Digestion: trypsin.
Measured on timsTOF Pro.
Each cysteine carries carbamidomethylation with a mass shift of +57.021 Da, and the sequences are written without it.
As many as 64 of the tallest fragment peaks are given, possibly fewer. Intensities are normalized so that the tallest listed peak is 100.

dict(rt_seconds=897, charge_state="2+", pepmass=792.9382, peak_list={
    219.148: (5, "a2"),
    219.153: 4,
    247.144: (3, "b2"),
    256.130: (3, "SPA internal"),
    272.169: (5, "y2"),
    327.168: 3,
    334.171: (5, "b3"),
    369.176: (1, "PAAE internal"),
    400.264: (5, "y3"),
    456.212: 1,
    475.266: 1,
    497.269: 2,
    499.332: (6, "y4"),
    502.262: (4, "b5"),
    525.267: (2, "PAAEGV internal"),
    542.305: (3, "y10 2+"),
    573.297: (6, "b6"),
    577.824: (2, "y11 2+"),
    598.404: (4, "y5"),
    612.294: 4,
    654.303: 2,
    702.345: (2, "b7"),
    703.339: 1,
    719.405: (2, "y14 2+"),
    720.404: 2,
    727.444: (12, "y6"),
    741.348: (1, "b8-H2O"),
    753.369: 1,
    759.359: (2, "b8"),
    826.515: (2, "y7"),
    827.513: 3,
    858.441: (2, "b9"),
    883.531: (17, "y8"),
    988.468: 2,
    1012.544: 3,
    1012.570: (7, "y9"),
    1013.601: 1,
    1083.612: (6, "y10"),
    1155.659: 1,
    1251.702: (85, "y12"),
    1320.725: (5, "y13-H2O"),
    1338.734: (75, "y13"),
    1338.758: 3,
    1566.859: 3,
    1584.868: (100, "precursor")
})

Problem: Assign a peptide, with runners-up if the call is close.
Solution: FVSPAAEGVEVVKPR
Conf.: confident

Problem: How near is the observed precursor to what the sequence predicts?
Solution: Error -3.3 ppm vs. calculated m/z 792.9408.

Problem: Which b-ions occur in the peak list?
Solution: b2, b3, b5, b6, b7, b8 and b9.

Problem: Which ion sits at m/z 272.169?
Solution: The signal at m/z 272.169 corresponds to y2, namely the last 2 residues (PR), charge 1+.